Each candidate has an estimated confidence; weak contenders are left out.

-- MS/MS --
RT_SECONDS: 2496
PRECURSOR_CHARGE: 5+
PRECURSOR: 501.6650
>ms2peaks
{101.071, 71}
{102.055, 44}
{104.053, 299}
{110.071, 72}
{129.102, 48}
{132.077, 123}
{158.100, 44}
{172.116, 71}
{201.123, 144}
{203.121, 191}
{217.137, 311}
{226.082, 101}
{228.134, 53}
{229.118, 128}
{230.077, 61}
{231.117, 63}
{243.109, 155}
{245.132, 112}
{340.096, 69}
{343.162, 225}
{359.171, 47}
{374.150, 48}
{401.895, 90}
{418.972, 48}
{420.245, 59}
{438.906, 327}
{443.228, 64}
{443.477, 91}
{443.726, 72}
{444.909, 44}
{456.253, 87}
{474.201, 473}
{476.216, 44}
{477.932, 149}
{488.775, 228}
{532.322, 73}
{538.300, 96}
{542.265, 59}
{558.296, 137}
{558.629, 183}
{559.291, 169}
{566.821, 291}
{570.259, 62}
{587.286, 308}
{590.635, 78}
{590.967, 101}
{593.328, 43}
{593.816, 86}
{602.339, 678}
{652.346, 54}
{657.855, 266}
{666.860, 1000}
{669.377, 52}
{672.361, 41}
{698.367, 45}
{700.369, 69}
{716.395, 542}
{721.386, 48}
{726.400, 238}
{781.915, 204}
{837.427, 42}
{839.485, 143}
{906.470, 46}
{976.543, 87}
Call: MINDLINQMVEAGVHLGHQTRK
Est. probability: 99%
Mods: none
Chemical formula: C106H178N34O32S2
Error: +3.9 ppm
Explained intensity: 78%
Bonds covered: 15 of 21
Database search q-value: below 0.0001
Organism: Akkermansia muciniphila
Observed mass: 2503.289 Da
Ion assignments: [(101.07, "imm Q"), (102.06, "imm E"), (104.05, "imm M"), (110.07, "imm H"), (129.10, "y1-H2O"), (201.12, "internal DL-CO"), (203.12, "internal MV-CO"), (217.14, "a2"), (228.13, "internal IN"), (229.12, "internal DL"), (230.08, "internal ND"), (231.12, "internal MV"), (243.11, "internal NQ"), (245.13, "b2"), (343.16, "internal IND"), (359.17, "b3"), (374.15, "internal NQM"), (401.90, "y11+++"), (420.25, "y7++"), (444.91, "y12+++"), (474.20, "b4"), (477.93, "y13+++"), (488.78, "y8++"), (532.32, "y4"), (559.29, "a5"), (566.82, "y10++"), (570.26, "b5-NH3"), (587.29, "b5"), (593.33, "y11-H2O++"), (602.34, "y11++"), (652.35, "y5-NH3"), (657.86, "y12-H2O++"), (666.86, "y12++"), (669.38, "y5"), (700.37, "b6"), (716.40, "y13++"), (726.40, "y6"), (781.92, "y14++"), (837.43, "y15-NH3++"), (839.49, "y7"), (976.54, "y8")]

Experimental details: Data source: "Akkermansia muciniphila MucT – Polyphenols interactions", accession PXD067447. Organism: Akkermansia muciniphila ATCC BAA-835. Sample details: strain: MucT (ATCC BAA-835); material: cells; medium: basal medium; treatment: vehicle control; time: 21 h. Enzyme used for proteolysis: trypsin. Setup: Orbitrap Exploris 480, HCD.